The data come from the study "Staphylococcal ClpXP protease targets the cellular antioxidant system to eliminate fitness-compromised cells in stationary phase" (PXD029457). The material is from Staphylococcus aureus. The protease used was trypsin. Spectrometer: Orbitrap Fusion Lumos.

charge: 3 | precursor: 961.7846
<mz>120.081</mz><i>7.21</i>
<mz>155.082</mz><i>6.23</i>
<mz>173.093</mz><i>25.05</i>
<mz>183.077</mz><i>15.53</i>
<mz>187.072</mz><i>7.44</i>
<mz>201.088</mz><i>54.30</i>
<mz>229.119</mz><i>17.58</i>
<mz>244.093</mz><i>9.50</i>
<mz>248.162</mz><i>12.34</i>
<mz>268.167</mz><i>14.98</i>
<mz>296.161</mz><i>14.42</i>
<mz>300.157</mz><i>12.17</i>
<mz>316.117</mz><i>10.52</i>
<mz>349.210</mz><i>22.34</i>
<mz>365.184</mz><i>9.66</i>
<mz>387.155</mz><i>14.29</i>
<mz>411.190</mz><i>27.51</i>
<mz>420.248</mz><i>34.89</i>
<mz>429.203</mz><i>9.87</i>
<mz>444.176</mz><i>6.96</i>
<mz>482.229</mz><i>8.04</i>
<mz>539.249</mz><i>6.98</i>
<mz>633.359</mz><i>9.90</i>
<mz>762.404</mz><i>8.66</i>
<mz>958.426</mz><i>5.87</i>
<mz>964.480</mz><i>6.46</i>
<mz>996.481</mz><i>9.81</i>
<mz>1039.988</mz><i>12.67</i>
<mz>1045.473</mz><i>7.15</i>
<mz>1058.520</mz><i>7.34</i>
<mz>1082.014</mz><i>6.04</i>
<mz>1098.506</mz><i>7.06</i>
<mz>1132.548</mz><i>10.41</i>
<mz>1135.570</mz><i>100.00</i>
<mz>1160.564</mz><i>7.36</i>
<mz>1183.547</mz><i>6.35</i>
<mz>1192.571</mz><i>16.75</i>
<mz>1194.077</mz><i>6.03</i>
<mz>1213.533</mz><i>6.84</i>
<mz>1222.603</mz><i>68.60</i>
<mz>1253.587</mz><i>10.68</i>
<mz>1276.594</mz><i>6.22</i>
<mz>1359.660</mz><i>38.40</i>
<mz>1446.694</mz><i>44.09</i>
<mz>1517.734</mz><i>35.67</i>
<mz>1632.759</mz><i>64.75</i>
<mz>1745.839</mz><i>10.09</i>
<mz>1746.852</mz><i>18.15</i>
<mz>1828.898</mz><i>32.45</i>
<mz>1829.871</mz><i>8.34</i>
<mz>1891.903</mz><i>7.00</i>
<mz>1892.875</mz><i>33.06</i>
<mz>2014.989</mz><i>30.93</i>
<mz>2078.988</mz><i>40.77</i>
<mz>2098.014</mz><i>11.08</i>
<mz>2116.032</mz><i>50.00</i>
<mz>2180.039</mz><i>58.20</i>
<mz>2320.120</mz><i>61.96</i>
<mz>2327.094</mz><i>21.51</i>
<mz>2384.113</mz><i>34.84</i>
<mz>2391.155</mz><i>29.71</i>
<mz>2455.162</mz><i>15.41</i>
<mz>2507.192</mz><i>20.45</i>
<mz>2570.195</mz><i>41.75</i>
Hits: {"EAIDAGFTSVM(+15.99)IDASHSPFEENVATTK": "99%"}
PTMs: oxidation on M11 | Molecular formula: C124H191N31O46S | Theoretical neutral mass: 2882.3280 Da | Precursor error: +1.4 ppm | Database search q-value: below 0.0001 | Protein: Fructose-bisphosphate aldolase (fba, P67477) | Protein positions: 95-121 | Measured neutral mass: 2882.332 Da
Peaks accounted for: y2 (248.162), y3 (349.210), y4 (420.248), y6 (633.359), y7 (762.404), y10 (1135.570), y11 (1222.603), y12 (1359.660), y13 (1446.694), y14 (1517.734), y15 (1632.759), y16 (1745.839), y17 (1892.875), y18++ (996.481), y19 (2078.988), y19++ (1039.988), y20 (2180.039), y21 (2327.094), y22 (2384.113), y22++ (1192.571), y23 (2455.162), y24 (2570.195), b2 (201.088), b4 (429.203), y18-CH4SO++ (964.480), y19-CH4SO (2014.989), y20-CH4SO (2116.032), y20-NH3++ (1082.014), y22-CH4SO (2320.120), y22-CH4SO++ (1160.564), y22-H2O++ (1183.547), y23-CH4SO (2391.155), y24-H2O++ (1276.594), b2-H2O (183.077), b3-H2O (296.161), b4-H2O (411.190), b5-H2O (482.229), b6-H2O (539.249), a2 (173.093), internal-DA (187.072), internal-ID (229.119), internal-EN (244.093), internal-AID (300.157), immonium F (120.081), y16 isotope (1746.852)